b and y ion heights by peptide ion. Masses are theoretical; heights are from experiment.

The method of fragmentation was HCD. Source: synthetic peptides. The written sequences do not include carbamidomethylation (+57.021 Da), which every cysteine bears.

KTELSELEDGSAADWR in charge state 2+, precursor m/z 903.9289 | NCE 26
175.119; 3% "y1",
361.198; 100% "y2",
472.277; 5% "b4",
688.351; 7% "b6",
762.353; 40% "y7",
801.435; 17% "b7",
877.380; 19% "y8",
930.478; 6% "b8",
1006.422; 21% "y9",
1045.505; 18% "b9",
1119.506; 20% "y10",
1248.549; 17% "y11",
1335.581; 14% "y12",
1446.659; 27% "b14",
1448.665; 6% "y13"

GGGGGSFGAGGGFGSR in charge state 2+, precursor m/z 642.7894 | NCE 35
115.050; 5% "b2",
172.072; 8% "b3",
175.119; 9% "y1",
229.093; 8% "b4",
262.151; 2% "y2",
286.115; 9% "b5",
319.172; 7% "y3",
373.147; 4% "b6",
456.720; 1% "y10(2+)",
466.241; 3% "y4",
520.215; 1% "b7",
523.262; 6% "y5",
580.284; 14% "y6",
637.305; 58% "y7",
708.342; 29% "y8",
765.364; 100% "y9",
912.432; 42% "y10",
999.464; 16% "y11",
1056.486; 7% "y12",
1113.507; 2% "y13",
1170.529; 1% "y14"

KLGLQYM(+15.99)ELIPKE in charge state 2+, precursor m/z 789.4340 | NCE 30
148.060; 4% "y1",
242.186; 3% "b2",
276.155; 14% "y2",
299.208; 1% "b3",
373.208; 100% "y3",
412.292; 2% "b4",
425.728; 1% "b7(2+)",
486.292; 4% "y4",
490.250; 2% "b8(2+)",
540.350; 2% "b5",
599.376; 1% "y5",
603.334; 1% "b10(2+)",
703.414; 2% "b6",
850.449; 1% "b7",
979.492; 2% "b8",
1092.576; 4% "b9",
1166.576; 1% "y9",
1205.660; 8% "b10"

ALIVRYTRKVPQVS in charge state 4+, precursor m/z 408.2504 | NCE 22
106.050; 9% "y1",
185.128; 10% "b2",
205.118; 5% "y2",
298.213; 1% "b3",
409.250; 1% "b7(2+)",
430.230; 1% "y4",
433.275; 1% "b11(3+)",
444.930; 5% "y11(3+)",
475.961; 12% "b12(3+)",
482.624; 100% "y12(3+)",
508.984; 7% "b13(3+)",
520.319; 42% "y13(3+)",
551.348; 1% "b9(2+)",
600.882; 1% "b10(2+)",
713.438; 4% "b12(2+)"

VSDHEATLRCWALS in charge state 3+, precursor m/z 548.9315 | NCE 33
106.050; 51% "y1",
110.071; 10% "H immonium",
187.108; 3% "b2",
219.134; 20% "y2",
439.194; 9% "b4",
505.257; 7% "b9(2+)",
568.236; 13% "b5",
585.272; 38% "b10(2+)",
678.312; 52% "b11(2+)",
713.830; 100% "b12(2+)",
740.321; 3% "b7",
770.372; 10% "b13(2+)",
1009.506; 2% "b9",
1169.537; 2% "b10",
1426.653; 2% "b12"

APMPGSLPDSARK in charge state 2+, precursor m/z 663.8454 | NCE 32
147.113; 6% "y1",
169.097; 47% "b2",
300.138; 11% "b3",
337.185; 10% "y6(2+)",
397.190; 2% "b4",
437.243; 2% "y8(2+)",
454.212; 2% "b5",
461.283; 16% "y4",
514.280; 97% "y10(2+)",
576.310; 2% "y5",
579.800; 16% "y11(2+)",
628.327; 7% "y12(2+)",
654.328; 4% "b7",
673.363; 55% "y6",
786.447; 7% "y7",
866.408; 1% "b9",
873.479; 6% "y8",
930.500; 16% "y9",
1027.553; 100% "y10",
1158.594; 21% "y11",
1255.646; 1% "y12"

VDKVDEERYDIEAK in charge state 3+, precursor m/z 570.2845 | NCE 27
147.113; 14% "y1",
215.103; 19% "b2",
218.150; 62% "y2",
343.198; 9% "b3",
347.193; 2% "y3",
442.266; 11% "b4",
447.738; 4% "y7(2+)",
460.277; 12% "y4",
486.243; 2% "b8(2+)",
512.259; 39% "y8(2+)",
557.293; 8% "b5",
567.775; 2% "b9(2+)",
575.304; 1% "y5",
576.780; 22% "y9(2+)",
625.288; 19% "b10(2+)",
634.294; 51% "y10(2+)",
681.830; 10% "b11(2+)",
683.828; 100% "y11(2+)",
686.336; 8% "b6",
738.367; 3% "y6",
746.352; 50% "b12(2+)",
747.875; 78% "y12(2+)",
781.870; 12% "b13(2+)",
805.389; 73% "y13(2+)",
894.468; 1% "y7",
1152.553; 1% "y9",
1249.570; 1% "b10",
1267.580; 1% "y10"

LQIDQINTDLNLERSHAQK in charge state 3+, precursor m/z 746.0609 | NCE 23
147.113; 10% "y1",
242.150; 56% "b2",
355.234; 10% "b3",
470.261; 4% "b4",
598.331; 8% "y10(2+)",
711.404; 5% "b6",
763.390; 17% "y13(2+)",
819.932; 21% "y14(2+)",
883.961; 15% "y15(2+)",
941.474; 51% "y16(2+)",
998.016; 100% "y17(2+)"

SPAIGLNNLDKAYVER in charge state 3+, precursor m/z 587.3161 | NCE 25
175.119; 3% "y1",
185.092; 10% "b2",
256.129; 25% "b3",
369.213; 10% "b4",
426.235; 2% "b5",
539.319; 1% "b6",
566.293; 4% "y4",
611.315; 7% "y10(2+)",
637.330; 3% "y5",
667.857; 9% "y11(2+)",
679.359; 1% "b13(2+)",
696.367; 100% "y12(2+)",
752.910; 38% "y13(2+)",
765.425; 2% "y6",
767.405; 2% "b8",
788.428; 45% "y14(2+)",
880.452; 3% "y7"

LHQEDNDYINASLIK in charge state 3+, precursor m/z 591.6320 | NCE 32
147.113; 17% "y1",
187.144; 1% "y3(2+)",
251.150; 21% "b2",
260.197; 23% "y2",
312.143; 2% "b5(2+)",
323.200; 2% "y6(2+)",
369.164; 6% "b6(2+)",
373.281; 10% "y3",
379.209; 15% "b3",
379.742; 2% "y7(2+)",
426.678; 17% "b7(2+)",
460.313; 18% "y4",
508.251; 8% "b4",
531.350; 23% "y5",
564.751; 1% "b9(2+)",
621.773; 1% "b10(2+)",
623.278; 13% "b5",
633.322; 1% "y11(2+)",
645.393; 100% "y6",
657.291; 2% "b11(2+)",
737.321; 10% "b6",
758.477; 48% "y7",
852.348; 87% "b7",
921.540; 6% "y8",
1015.412; 44% "b8",
1128.496; 4% "b9"